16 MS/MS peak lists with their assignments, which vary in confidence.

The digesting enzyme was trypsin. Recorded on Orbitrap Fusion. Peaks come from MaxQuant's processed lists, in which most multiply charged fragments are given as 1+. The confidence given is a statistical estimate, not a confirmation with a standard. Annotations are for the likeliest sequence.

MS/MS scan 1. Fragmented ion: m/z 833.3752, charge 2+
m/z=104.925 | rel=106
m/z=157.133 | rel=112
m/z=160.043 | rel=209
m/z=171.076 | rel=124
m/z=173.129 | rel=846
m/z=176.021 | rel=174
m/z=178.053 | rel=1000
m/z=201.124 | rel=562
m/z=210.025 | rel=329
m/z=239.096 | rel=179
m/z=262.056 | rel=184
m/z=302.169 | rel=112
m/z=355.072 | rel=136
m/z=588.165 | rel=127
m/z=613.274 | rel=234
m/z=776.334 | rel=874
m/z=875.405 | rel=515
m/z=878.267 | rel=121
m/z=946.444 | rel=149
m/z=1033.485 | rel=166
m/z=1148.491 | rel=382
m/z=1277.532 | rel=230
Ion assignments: none made
Candidate sequences: unknown

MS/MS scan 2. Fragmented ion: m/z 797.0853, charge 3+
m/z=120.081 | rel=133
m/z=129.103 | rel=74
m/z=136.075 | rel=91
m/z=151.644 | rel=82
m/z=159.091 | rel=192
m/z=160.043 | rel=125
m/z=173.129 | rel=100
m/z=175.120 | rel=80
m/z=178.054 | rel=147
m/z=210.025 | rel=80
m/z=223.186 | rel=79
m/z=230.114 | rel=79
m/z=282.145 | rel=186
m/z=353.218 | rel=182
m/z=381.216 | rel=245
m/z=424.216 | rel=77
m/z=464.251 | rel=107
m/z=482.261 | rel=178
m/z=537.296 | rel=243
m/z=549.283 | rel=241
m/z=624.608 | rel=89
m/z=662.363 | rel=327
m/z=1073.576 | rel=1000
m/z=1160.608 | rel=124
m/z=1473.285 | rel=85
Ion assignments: none made
Candidate sequences: no confident match

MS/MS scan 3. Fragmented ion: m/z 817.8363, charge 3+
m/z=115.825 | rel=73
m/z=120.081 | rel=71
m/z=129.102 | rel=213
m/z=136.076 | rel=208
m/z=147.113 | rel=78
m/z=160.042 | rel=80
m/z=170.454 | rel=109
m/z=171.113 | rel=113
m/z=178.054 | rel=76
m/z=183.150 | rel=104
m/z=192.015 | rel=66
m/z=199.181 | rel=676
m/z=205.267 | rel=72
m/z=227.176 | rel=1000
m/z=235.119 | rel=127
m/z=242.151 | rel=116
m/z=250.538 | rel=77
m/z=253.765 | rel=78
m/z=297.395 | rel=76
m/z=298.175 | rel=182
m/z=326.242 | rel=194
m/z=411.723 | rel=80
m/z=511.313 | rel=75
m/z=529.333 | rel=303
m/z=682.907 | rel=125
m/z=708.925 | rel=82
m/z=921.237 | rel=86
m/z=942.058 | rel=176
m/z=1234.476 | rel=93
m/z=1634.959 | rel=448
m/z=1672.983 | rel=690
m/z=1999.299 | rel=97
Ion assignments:
m/z 147.113: y1 +K
m/z 529.333: y5
m/z 1672.983: y15
m/z 942.058: y17 2+ +PI
m/z 227.176: b2 +LI
m/z 326.242: b3 +V
m/z 129.102: y1-H2O
m/z 199.181: a2
m/z 171.113: internal-VA
m/z 235.119: internal-PH
m/z 242.151: internal-VAA
Candidate sequences:
1. LIVAATPIPHAEILELIKPTLAK | 45%
2. LLVAATPIPHAEILELIKPTLAK | 45%

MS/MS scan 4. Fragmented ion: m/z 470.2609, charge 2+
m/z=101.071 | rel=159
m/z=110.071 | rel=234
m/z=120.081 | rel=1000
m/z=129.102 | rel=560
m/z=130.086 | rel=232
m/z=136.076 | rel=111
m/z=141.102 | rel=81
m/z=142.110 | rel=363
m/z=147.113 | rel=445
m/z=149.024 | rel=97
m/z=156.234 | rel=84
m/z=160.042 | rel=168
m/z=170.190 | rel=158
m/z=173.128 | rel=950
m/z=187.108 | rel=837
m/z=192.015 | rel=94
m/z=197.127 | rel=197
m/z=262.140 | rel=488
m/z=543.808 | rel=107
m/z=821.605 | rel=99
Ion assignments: none made
Candidate sequences: unassigned

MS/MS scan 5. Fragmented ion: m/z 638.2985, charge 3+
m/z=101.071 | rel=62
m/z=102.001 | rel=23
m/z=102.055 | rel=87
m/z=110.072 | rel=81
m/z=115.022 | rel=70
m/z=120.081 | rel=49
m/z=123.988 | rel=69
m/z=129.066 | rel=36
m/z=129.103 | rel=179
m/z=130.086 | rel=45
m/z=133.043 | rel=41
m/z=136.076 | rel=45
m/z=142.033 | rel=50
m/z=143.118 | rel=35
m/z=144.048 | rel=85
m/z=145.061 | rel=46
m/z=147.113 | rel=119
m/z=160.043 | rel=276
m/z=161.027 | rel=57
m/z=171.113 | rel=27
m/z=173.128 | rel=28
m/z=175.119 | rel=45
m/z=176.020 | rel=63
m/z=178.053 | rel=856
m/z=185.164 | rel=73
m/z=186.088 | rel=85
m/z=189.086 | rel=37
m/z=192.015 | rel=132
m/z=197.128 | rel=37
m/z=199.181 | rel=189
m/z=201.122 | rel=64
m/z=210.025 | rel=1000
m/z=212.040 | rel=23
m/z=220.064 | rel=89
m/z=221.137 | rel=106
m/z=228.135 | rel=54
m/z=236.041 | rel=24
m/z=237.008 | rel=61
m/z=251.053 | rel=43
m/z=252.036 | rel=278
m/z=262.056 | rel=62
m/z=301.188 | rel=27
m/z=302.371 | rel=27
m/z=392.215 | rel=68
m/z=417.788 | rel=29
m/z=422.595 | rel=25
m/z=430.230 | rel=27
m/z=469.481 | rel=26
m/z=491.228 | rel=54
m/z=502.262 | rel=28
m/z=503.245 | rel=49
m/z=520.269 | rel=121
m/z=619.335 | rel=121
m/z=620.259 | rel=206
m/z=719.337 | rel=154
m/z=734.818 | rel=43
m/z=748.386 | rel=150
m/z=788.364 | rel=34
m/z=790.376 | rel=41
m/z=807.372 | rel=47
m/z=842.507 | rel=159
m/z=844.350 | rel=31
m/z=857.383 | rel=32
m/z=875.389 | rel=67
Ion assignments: none made
Candidate sequences: no reliable match

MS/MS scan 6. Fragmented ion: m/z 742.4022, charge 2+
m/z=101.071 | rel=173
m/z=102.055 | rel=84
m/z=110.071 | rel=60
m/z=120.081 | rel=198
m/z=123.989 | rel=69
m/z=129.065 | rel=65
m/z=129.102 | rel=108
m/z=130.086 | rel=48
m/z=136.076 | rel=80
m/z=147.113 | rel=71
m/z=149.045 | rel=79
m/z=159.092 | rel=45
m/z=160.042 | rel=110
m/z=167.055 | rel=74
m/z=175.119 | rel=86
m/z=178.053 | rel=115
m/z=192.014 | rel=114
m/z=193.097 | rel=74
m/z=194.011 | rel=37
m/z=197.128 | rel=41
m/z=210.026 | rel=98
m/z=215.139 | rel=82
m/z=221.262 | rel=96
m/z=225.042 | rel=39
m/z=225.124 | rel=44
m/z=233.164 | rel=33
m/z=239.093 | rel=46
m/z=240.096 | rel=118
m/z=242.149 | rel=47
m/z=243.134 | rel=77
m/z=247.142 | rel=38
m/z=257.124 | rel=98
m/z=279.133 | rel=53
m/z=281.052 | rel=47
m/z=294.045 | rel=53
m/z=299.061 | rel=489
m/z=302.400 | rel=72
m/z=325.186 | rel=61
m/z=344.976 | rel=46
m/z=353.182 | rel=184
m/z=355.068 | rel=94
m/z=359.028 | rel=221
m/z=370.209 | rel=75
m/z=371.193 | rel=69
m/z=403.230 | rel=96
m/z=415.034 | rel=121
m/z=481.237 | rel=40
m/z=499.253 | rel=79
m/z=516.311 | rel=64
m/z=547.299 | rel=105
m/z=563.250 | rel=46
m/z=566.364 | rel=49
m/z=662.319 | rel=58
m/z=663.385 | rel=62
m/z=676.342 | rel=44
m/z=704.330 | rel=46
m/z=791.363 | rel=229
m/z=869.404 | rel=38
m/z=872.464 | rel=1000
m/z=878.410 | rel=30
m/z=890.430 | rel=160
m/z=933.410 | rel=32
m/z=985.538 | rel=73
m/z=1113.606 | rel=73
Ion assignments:
m/z 175.119: y1 +R
m/z 547.299: y4 +LMQ
m/z 662.319: y5 +D
m/z 872.464: y7 +PL
m/z 985.538: y8 +I
m/z 1113.606: y9 +Q
m/z 243.134: b2 +EL
m/z 371.193: b3 +Q
m/z 499.253: b4 +Q
m/z 225.124: b2-H2O
m/z 353.182: b3-H2O
m/z 481.237: b4-H2O
m/z 102.055: a1
m/z 215.139: a2
m/z 370.209: internal-LQQ
m/z 101.071: immonium Q
Candidate sequences:
1. ELQQIPLDLMQR | 90%
Stretches of unproven order: E1-L2, P6-L7, L9-Q11

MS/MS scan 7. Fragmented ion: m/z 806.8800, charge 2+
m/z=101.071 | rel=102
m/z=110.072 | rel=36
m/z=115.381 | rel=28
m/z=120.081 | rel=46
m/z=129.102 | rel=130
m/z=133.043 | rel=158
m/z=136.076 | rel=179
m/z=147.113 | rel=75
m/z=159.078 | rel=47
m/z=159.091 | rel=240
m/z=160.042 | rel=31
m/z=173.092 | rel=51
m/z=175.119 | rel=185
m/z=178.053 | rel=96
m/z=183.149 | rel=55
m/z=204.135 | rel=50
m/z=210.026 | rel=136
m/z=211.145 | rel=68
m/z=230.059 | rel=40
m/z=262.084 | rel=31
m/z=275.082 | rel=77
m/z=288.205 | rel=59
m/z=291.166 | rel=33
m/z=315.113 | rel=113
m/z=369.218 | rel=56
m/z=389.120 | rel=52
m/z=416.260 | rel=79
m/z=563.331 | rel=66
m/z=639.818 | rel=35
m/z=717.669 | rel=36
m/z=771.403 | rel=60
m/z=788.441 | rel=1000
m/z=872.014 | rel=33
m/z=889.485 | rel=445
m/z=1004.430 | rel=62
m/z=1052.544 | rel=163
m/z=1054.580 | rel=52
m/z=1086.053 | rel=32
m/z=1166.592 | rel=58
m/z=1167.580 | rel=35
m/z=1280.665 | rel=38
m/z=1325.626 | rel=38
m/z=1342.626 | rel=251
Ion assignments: none made
Candidate sequences: unknown

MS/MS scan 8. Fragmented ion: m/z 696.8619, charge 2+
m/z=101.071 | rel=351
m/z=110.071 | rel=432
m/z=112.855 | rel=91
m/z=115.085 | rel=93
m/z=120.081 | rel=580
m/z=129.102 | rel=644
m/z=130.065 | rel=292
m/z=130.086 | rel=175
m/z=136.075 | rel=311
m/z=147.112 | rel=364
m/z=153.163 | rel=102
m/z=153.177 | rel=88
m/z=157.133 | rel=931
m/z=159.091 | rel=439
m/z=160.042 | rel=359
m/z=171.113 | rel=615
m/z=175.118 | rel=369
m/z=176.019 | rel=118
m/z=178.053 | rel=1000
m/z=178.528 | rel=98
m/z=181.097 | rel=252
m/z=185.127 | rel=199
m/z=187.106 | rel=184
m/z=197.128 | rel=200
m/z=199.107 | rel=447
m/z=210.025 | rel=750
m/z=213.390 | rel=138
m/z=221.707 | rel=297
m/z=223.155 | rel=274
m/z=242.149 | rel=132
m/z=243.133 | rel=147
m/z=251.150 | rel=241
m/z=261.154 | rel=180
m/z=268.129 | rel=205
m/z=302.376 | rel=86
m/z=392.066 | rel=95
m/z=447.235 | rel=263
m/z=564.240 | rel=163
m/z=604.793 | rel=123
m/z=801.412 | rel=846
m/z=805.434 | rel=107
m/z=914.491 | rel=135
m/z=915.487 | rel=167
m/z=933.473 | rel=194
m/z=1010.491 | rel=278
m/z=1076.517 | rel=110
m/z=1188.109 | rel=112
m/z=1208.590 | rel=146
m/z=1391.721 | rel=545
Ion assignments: none made
Candidate sequences: no reliable match

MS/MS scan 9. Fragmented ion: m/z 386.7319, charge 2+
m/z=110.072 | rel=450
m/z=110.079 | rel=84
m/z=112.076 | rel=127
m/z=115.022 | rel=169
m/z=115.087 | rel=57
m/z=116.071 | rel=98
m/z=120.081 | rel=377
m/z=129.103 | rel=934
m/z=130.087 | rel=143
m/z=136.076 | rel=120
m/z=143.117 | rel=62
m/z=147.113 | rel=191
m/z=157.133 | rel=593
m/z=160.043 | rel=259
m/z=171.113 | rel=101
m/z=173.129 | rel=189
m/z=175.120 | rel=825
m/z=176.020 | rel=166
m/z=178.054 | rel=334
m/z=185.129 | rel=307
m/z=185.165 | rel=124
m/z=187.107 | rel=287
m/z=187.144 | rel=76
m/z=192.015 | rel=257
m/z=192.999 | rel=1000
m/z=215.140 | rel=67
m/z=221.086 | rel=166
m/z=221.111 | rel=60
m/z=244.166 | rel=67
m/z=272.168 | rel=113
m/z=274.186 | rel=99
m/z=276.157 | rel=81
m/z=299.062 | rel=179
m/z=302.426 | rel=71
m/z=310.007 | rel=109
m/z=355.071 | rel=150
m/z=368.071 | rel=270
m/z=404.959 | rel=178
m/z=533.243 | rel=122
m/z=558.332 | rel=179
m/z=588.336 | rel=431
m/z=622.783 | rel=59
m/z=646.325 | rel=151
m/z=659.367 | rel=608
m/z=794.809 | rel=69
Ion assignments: none made
Candidate sequences: unassigned

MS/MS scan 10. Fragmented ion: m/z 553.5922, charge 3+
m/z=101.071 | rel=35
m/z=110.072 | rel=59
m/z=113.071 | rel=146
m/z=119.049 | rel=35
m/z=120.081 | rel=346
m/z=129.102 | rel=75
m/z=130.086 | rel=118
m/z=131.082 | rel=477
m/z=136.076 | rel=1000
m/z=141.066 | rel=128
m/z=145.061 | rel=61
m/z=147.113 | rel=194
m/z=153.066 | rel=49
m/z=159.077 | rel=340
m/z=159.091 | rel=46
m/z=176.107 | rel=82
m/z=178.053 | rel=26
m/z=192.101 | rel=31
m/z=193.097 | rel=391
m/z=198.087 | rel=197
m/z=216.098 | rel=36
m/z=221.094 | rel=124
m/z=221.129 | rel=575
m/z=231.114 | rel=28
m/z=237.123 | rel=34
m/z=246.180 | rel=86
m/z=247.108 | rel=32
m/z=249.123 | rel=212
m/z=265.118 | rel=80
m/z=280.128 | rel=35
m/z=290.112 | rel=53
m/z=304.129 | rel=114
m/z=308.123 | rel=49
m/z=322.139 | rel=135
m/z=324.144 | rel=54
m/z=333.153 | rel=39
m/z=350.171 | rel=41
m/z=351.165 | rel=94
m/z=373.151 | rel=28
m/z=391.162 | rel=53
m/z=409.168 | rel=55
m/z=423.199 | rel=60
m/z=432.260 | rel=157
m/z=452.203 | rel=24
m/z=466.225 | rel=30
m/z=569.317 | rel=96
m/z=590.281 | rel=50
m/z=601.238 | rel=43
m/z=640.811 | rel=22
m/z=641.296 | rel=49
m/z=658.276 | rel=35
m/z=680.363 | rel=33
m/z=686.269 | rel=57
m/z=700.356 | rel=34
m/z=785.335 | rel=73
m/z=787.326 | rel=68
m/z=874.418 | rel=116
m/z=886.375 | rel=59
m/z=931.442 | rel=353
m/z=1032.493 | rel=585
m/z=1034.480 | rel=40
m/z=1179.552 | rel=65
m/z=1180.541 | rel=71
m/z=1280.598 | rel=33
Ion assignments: none made
Candidate sequences: not identified

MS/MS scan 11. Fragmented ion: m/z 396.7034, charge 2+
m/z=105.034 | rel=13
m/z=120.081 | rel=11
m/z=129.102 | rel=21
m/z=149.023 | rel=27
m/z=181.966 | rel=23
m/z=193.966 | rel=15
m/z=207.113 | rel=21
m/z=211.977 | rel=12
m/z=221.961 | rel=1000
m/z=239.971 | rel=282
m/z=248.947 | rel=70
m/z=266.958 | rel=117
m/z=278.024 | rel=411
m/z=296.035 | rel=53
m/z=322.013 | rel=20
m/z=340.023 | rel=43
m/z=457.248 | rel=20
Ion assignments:
m/z 457.248: y4
m/z 207.113: a2
m/z 120.081: immonium F
Candidate sequences:
1. SFTPANR | 45%
2. other | 55%

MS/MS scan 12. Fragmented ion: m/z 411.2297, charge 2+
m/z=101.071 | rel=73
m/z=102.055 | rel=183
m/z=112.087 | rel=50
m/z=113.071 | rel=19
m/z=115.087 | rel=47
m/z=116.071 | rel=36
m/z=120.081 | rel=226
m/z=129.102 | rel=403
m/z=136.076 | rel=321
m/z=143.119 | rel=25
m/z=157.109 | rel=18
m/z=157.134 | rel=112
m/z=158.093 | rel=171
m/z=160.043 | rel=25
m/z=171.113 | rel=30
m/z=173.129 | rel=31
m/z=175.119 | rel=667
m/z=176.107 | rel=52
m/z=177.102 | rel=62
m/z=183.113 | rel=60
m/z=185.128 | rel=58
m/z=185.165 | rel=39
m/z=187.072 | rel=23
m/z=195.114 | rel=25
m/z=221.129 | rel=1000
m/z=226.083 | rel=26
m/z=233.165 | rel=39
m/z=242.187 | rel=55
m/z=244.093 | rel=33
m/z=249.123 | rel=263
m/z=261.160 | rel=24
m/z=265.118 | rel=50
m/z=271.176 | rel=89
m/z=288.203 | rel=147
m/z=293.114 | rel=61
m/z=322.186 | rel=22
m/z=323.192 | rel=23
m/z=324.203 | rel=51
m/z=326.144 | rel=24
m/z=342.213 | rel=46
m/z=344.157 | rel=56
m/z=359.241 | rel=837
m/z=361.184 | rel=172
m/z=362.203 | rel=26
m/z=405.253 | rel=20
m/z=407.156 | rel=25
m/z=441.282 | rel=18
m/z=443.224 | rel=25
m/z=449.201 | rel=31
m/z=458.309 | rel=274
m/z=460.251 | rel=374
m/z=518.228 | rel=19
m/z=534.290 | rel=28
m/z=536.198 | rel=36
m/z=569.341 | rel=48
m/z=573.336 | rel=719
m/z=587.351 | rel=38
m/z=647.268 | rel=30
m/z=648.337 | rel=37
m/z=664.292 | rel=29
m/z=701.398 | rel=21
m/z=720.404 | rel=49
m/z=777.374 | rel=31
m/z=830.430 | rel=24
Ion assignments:
m/z 175.119: y1 +R
m/z 361.184: y3 +GE
m/z 460.251: y4 +V
m/z 573.336: y5 +L
m/z 720.404: y6 +F
m/z 249.123: b2 +TF
m/z 157.109: y1-H2O
m/z 158.093: y1-NH3
m/z 344.157: y3-NH3
m/z 443.224: y4-NH3
m/z 221.129: a2
m/z 187.072: internal-GE
m/z 233.165: internal-FL-CO
m/z 261.160: internal-FL
m/z 102.055: immonium E
m/z 112.087: immonium R-NH3
m/z 120.081: immonium F
Candidate sequences:
1. TFLVGER | 90%
Protein match: Elongation factor 1-gamma (EEF1G, P26641)
Stretches of unproven order: G5-E6

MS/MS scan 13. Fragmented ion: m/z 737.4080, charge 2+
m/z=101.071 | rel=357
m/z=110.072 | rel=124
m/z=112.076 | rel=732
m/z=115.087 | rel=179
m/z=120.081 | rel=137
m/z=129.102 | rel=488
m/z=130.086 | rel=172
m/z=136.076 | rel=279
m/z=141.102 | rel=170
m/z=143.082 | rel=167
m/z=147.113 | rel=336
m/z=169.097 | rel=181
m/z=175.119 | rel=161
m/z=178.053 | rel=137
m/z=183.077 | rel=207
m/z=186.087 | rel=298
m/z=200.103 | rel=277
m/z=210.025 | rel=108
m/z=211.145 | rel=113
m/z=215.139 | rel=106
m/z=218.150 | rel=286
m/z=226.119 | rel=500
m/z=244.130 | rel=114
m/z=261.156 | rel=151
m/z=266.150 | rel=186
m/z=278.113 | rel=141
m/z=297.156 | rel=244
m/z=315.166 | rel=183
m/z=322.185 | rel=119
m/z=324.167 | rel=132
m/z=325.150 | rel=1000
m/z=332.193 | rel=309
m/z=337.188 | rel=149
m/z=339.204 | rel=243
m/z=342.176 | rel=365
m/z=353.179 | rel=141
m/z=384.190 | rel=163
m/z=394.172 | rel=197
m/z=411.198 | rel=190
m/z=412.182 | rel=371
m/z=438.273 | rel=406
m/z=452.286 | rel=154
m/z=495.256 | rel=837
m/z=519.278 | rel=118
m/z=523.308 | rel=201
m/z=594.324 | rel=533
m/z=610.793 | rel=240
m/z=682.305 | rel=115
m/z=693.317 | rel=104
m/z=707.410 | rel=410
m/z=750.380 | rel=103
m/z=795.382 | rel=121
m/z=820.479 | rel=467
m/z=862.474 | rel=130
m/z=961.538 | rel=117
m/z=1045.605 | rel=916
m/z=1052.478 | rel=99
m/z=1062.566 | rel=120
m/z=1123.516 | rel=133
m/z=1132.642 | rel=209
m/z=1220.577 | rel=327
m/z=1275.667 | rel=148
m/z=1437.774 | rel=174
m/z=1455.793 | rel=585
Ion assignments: none made
Candidate sequences: none found

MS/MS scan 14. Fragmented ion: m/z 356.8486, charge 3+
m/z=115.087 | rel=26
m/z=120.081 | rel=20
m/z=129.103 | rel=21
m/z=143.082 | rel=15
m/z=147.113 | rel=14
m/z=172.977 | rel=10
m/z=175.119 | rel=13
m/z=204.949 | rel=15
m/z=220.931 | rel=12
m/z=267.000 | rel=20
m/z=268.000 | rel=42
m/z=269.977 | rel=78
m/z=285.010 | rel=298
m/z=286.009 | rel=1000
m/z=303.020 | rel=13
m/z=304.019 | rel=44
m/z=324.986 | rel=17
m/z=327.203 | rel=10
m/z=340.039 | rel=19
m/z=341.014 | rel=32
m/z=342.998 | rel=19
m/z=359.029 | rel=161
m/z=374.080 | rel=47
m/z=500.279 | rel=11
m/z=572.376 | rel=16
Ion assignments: none made
Candidate sequences: unassigned

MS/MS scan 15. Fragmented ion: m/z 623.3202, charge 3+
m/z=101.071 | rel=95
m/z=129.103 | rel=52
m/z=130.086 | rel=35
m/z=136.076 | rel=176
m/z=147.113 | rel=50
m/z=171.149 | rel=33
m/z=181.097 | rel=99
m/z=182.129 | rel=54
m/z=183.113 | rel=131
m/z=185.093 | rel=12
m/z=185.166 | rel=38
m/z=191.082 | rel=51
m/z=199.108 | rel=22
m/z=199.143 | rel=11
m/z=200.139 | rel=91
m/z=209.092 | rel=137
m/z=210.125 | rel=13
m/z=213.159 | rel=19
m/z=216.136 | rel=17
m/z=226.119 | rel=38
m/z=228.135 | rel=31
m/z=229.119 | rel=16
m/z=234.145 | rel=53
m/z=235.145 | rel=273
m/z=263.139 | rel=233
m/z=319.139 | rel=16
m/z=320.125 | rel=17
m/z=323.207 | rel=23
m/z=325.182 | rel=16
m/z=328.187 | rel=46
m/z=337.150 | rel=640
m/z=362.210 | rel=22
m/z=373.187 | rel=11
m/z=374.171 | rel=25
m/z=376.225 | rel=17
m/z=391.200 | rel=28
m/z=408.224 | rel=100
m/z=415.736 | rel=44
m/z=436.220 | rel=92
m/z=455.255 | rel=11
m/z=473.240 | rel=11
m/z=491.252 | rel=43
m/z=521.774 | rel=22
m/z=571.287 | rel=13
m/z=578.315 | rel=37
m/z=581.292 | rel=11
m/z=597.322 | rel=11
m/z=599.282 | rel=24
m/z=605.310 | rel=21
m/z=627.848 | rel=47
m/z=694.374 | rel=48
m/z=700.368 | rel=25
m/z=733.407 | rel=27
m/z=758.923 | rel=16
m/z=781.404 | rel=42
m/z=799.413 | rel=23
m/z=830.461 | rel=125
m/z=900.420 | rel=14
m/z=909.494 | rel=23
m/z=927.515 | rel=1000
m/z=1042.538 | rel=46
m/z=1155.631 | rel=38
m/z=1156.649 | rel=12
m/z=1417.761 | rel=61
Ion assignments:
m/z 147.113: y1 +K
m/z 234.145: y2 +S
m/z 605.310: y5 +EEL
m/z 733.407: y6 +K
m/z 228.135: b2 +QV
m/z 129.103: y1-H2O
m/z 130.086: y1-NH3
m/z 216.136: y2-H2O
m/z 210.125: b2-H2O
m/z 101.071: a1
m/z 200.139: a2
m/z 136.076: immonium Y
Candidate sequences:
1. QVKIEMDQYKEELSK | 75%
2. other | 25%

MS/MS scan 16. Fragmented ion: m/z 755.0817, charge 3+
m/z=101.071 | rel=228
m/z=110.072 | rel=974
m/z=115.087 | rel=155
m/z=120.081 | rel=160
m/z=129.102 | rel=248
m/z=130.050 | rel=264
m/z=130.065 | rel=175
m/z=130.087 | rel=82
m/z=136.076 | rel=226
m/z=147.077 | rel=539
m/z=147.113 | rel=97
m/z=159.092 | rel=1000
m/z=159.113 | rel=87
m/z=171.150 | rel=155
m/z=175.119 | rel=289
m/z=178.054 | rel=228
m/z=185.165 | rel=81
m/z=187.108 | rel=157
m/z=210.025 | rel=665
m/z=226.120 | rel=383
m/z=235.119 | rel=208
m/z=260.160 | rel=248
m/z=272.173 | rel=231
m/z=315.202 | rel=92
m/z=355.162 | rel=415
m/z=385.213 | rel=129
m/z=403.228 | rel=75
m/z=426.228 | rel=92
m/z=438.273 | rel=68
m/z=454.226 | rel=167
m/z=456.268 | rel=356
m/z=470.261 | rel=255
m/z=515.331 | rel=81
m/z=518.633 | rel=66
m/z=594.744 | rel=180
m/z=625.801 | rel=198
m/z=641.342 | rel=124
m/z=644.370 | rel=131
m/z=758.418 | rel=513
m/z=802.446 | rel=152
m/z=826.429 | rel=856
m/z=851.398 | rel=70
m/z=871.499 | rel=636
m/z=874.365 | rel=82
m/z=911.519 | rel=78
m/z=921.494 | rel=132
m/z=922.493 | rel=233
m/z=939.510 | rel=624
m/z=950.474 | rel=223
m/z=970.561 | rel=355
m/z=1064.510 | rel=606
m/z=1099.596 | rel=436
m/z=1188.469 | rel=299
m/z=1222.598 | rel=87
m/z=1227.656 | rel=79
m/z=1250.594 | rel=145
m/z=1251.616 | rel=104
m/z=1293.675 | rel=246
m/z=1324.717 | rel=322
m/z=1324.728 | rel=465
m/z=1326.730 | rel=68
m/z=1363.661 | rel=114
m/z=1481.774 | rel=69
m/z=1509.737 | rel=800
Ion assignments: none made
Candidate sequences: unknown